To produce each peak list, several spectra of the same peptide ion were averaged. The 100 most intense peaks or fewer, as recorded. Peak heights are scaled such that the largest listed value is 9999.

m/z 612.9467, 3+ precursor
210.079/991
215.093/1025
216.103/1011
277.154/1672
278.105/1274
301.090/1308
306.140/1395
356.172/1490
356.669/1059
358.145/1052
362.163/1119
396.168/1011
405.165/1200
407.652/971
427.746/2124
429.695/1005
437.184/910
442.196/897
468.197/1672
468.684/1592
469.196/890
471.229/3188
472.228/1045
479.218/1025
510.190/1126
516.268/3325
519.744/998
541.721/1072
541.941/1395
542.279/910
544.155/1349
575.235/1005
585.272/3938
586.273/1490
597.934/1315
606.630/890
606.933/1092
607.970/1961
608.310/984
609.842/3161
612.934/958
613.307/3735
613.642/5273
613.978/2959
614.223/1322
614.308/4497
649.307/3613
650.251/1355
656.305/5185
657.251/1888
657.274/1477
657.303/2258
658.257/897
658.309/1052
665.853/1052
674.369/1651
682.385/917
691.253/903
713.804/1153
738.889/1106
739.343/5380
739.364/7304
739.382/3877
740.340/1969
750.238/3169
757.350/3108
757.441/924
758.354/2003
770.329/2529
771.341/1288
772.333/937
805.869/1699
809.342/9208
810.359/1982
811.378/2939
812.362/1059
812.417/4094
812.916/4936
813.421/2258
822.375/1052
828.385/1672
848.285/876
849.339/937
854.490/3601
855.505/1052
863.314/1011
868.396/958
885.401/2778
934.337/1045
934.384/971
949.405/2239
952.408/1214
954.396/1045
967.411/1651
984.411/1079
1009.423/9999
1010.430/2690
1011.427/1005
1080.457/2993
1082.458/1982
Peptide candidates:
1. GHYLNATAGTC(+57.02)EEMIK(+42.01) - 90%
Molecular formula: C77H121N21O27S2
Calculated monoisotopic mass: 1835.8182 Da
Intensity explained: 32%
From protein: Ribulose bisphosphate carboxylase large chain (rbcL, P00874)
Residues: 237-252
Species: Zea mays
Residues whose order the peaks leave open: G1-Y3, T10-K16
Fragment ions: y7 (952.408), y8 (1009.423), y9 (1080.457), b3 (358.145), b4 (471.229), b5 (585.272), b6 (656.305), b7 (757.350), b8 (828.385), b9 (885.401), y7-H2O (934.384), y7-NH3^2 (468.197), b7-H2O (739.343), b8-H2O (810.359), b8-NH3 (811.378), b9-NH3 (868.396), precursor-H2O^3 (606.933), precursor^3 (612.934), b4 isotope (472.228), b5 isotope (586.273), b6 isotope (657.303), b6 2nd isotope (658.309), b7-H2O isotope (740.340), b7 isotope (758.354), y8 isotope (1010.430), y8 2nd isotope (1011.427)

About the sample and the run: Organism: Zea mays. For these spectra the fragmentation method was CID.